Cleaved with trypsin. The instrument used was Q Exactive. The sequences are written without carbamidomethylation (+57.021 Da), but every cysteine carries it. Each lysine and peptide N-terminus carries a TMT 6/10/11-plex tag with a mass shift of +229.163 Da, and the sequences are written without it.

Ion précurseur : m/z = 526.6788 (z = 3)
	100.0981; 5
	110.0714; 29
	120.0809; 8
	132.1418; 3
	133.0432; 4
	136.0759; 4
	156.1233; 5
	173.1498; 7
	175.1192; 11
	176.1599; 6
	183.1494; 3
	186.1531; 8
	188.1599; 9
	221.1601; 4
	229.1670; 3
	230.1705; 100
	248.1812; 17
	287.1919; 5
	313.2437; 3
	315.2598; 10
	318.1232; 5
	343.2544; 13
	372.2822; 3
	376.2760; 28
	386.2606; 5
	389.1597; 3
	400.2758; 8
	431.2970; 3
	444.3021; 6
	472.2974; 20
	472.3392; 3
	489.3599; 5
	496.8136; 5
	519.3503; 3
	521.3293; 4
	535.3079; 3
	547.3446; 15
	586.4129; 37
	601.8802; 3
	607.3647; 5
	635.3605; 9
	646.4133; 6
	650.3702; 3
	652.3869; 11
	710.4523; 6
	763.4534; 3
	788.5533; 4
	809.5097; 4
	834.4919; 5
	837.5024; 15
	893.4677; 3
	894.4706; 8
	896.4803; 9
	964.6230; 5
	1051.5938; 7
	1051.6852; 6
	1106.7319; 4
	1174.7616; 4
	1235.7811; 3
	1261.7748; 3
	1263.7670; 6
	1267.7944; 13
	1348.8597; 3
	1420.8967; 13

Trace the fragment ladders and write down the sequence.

The precursor, m/z 526.6788 with charge state 3+, has neutral mass 1577.015 Da.

y series from the C-terminal end, starting value H2O + H+ (19.018):
y1 376.2760: +357.2582 = K(+229.16)
y2 489.3599: +113.0839 = L/I
y3 586.4129: +97.0530 = P
y5 1106.7319: +520.3190 = possibly K(+229.16) + Y
y6 1235.7811: +129.0492 = E
From the last y ion to the intact peptide (MH+): 342.24 = L/I with the terminal +229.16

b ladder from the N-terminus, baseline proton = 1.007:
b1 343.2544: +342.2471 = L/I with the terminal +229.16
b2 472.2974: +129.0430 = E
b3 635.3605: +163.0631 = Y

Given the precursor mass, the b ion at 635.3605 and the y ion at 586.4129 break bonds that are 357.26 apart: K(+229.16)

Sequence matched: LEYKPIK (theoretical mass 1577.016 Da). The mass differences alone cannot distinguish L from I.

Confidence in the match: high
Identified fragments:
136.0759  Imm-Y
230.1705  cleaved tag
315.2598  a1
343.2544  b1
376.2760  y1
444.3021  a2
472.2974  b2
472.3392  y4++
489.3599  y2
496.8136  b4++
586.4129  y3
601.8802  b6++
607.3647  a3
635.3605  b3
650.3702  internal EYK
1106.7319  y5
1235.7811  y6